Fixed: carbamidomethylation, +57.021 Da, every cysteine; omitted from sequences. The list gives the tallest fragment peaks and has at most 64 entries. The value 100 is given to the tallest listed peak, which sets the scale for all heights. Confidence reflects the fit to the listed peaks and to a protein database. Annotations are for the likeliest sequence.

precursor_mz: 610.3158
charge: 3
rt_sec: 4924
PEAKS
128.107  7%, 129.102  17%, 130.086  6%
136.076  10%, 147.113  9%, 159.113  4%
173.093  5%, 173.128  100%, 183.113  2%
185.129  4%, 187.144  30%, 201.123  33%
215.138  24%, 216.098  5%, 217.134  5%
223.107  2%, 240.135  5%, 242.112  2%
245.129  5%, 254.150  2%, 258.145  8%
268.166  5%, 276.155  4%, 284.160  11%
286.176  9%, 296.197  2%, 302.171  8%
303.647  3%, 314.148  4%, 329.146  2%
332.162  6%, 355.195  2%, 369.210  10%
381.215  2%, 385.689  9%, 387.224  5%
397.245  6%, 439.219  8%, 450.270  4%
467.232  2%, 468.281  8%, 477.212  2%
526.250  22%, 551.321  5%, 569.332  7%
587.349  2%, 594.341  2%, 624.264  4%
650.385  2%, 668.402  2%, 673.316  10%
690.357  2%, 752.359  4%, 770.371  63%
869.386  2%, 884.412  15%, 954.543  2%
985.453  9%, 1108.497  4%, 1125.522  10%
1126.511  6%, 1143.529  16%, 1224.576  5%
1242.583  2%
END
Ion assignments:
| m/z | ion |
|---|---|
| 129.102 | y(1)-18 |
| 130.086 | y(1)-17 |
| 136.076 | Y immonium |
| 147.113 | y(1) |
| 173.093 | AT internal |
| 173.128 | a(2) |
| 183.113 | b(2)-18 |
| 185.129 | LA internal |
| 187.144 | TL-28 internal |
| 201.123 | b(2) |
| 215.138 | TL internal |
| 216.098 | TN internal |
| 217.134 | PF-28 internal |
| 245.129 | PF internal |
| 258.145 | y(2)-18 |
| 268.166 | TLA-18 internal |
| 276.155 | y(2) |
| 284.160 | b(3)-18 |
| 286.176 | TLA internal |
| 302.171 | b(3) |
| 314.148 | PFS-18 internal |
| 332.162 | PFS internal |
| 385.689 | y(6)^2 |
| 387.224 | TLAT internal |
| 397.245 | b(4)-18 |
| 439.219 | y(3) |
| 468.281 | b(5)-18 |
| 526.250 | y(4) |
| 569.332 | b(6)-18 |
| 624.264 | PFSYE internal |
| 668.402 | b(7)-18 |
| 673.316 | y(5) |
| 752.359 | y(6)-18 |
| 770.371 | y(6) |
| 884.412 | y(7) |
| 985.453 | y(8) |
| 1125.522 | y(10)-18 |
| 1126.511 | y(10)-17 |
| 1143.529 | y(10) |
Possible sequences:
1. TVTLATVGTTNPFSYEK (very strong, 99%)
Mods: none; Calculated monoisotopic mass: 1827.9254 Da; Error: +0.1 ppm; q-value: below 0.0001; Observed mass: 1827.926 Da

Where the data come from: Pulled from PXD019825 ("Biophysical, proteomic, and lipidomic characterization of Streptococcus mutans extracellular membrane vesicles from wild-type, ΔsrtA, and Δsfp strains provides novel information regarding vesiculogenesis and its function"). Sample from Streptococcus mutans serotype C. The sample: material: cytoplasmic membrane; medium: Terleckyj defined medium; genotype: sfp deletion. The peptides come from proteins digested with trypsin. Instrument of acquisition: Q Exactive HF.